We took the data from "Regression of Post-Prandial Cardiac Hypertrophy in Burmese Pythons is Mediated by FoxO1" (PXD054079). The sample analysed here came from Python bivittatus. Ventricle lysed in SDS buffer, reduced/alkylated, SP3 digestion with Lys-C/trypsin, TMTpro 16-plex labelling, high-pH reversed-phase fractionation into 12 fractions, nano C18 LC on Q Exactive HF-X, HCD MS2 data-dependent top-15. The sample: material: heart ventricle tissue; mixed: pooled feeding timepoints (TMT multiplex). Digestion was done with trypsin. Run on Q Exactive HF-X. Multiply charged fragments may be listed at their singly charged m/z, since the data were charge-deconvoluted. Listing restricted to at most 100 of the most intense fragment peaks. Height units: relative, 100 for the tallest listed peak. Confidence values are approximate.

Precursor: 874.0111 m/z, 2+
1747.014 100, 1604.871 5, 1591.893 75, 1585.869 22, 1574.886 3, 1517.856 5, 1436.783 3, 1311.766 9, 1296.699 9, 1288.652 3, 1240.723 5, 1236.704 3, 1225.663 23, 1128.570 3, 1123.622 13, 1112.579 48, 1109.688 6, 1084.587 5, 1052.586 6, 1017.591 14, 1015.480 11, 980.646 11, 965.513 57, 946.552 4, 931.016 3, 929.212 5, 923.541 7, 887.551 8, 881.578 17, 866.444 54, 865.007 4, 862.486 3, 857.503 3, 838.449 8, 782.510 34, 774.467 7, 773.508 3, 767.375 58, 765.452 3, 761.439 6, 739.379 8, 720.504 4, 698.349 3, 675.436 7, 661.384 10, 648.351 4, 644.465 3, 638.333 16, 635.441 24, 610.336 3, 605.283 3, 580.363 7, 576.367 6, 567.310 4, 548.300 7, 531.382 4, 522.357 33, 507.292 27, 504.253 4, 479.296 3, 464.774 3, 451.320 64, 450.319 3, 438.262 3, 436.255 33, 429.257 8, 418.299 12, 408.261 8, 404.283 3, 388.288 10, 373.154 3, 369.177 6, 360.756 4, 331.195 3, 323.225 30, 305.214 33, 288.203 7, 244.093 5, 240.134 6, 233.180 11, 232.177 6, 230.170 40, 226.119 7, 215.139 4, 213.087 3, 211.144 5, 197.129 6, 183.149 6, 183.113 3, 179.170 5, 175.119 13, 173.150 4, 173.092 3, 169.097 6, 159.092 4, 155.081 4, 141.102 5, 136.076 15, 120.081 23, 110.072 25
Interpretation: (+304.21)-MAMEVVFLAK(+304.21)
Estimated probability: 0.99
Mods: a TMTpro tag on the N-terminus and a TMTpro tag on K10 | Molecular formula: C68[13C]14H137N13[15N]4O19S2 | Calculated mass: 1746.0069 Da | Precursor error: +0.4 ppm | Bonds covered: 9 of 9 | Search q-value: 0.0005 | From protein: Agrin (AGRN, A0A9F2QBI9) | Species: Python bivittatus | Order not fixed by the main ion series: none
Peak assignments: 120.081 is immonium F | 305.214 is cleaved tag | 408.261 is a1+ | 436.255 is b1+ | 451.320 is y1+ | 479.296 is a2+ | 507.292 is b2+ | 522.357 is y2+ | 610.336 is a3+ | 635.441 is y3+ | 638.333 is b3+ | 739.379 is a4+ | 767.375 is b4+ | 782.510 is y4+ | 838.449 is a5+ | 865.007 is parent-H2O++ | 866.444 is b5+ | 881.578 is y5+ | 965.513 is b6+ | 980.646 is y6+ | 1084.587 is a7+ | 1109.688 is y7+ | 1112.579 is b7+ | 1225.663 is b8+ | 1240.723 is y8+ | 1296.699 is b9+ | 1311.766 is y9+ | 1747.014 is parent+